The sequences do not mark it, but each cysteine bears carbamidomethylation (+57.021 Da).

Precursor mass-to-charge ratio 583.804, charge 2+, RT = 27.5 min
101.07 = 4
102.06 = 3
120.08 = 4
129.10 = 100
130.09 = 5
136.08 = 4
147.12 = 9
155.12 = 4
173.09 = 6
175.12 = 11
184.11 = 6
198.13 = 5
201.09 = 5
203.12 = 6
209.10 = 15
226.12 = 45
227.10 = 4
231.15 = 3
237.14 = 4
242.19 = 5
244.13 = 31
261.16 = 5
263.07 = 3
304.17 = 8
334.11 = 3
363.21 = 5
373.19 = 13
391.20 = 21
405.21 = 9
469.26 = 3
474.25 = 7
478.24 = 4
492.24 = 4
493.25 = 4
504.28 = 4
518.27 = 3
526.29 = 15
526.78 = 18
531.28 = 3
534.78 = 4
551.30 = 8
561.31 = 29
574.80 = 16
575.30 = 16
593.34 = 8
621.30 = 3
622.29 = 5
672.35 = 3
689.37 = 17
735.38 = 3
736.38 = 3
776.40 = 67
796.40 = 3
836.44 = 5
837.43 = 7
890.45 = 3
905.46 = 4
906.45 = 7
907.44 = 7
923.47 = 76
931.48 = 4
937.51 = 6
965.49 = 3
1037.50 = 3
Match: DKFSQGVTER
Confidence in the match: 0.99
Formula: C49H79N15O18; Theoretical neutral mass: 1165.5728 Da; Backbone bonds with an ion: 9 of 9; Precursor neutral mass: 1165.593 Da
Peak assignments:
m/z 101.07: immonium Q
m/z 102.06: immonium E
m/z 120.08: immonium F
m/z 175.12: y1
m/z 226.12: b2-H2O
m/z 227.10: b2-NH3
m/z 244.13: b2
m/z 304.17: y2
m/z 363.21: a3
m/z 373.19: b3-H2O
m/z 391.20: b3
m/z 405.21: y3
m/z 504.28: y4
m/z 526.29: y9++
m/z 561.31: y5
m/z 574.80: prec-H2O++
m/z 575.30: prec-H2O++ isotope
m/z 672.35: y6-NH3
m/z 689.37: y6
m/z 776.40: y7
m/z 905.46: y8-H2O
m/z 906.45: y8-NH3
m/z 923.47: y8

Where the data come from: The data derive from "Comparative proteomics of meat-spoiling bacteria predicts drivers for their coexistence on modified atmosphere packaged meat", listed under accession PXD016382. The sample: material: bacterial cells; medium: meat simulation medium; time: exponential growth phase. Proteins were proteolysed with trypsin. The fragmentation method was HCD, and the measurements were made on Q Exactive HF-X.